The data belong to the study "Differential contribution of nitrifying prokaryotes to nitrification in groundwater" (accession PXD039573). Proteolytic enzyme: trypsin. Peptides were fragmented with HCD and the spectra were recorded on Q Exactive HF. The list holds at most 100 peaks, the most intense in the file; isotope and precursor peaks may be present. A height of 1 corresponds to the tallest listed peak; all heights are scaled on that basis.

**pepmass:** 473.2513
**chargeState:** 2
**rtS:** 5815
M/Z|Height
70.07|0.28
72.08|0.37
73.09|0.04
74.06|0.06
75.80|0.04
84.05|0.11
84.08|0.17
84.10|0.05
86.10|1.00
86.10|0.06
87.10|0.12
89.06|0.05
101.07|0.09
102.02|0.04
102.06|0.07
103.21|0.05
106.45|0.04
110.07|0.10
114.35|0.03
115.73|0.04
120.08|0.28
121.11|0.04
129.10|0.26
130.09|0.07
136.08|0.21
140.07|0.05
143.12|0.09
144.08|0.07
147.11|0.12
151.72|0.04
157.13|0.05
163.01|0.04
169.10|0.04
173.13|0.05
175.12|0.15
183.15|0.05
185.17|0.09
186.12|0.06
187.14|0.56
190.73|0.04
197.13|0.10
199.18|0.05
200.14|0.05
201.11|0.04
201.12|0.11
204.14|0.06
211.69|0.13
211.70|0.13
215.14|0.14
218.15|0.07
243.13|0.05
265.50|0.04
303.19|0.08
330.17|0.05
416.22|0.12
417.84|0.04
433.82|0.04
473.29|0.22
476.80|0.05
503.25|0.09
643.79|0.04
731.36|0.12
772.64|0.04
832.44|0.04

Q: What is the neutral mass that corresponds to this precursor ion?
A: By the relation M = (m/z − 1.00728) × 2, M is 944.488 Da.

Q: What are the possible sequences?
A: TLDISPDGK
Probability: 98%

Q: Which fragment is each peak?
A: y1 = 147.11; y2 = 204.14; y4 = 416.22; y5 = 503.25; y7 = 731.36; b2 = 215.14; b3 = 330.17; y1-H2O = 129.10; y1-NH3 = 130.09; y2-H2O = 186.12; b2-H2O = 197.13; a1 = 74.06; a2 = 187.14; internal-IS-CO = 173.13; internal-IS = 201.12; imm(P) = 70.07; imm(K-NH3) = 84.08; imm(L/I) = 86.10; imm(L/I) iso1 = 87.10

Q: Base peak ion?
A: m/z 86.10 is identified as imm(L/I), representing the immonium ion of leucine or isoleucine.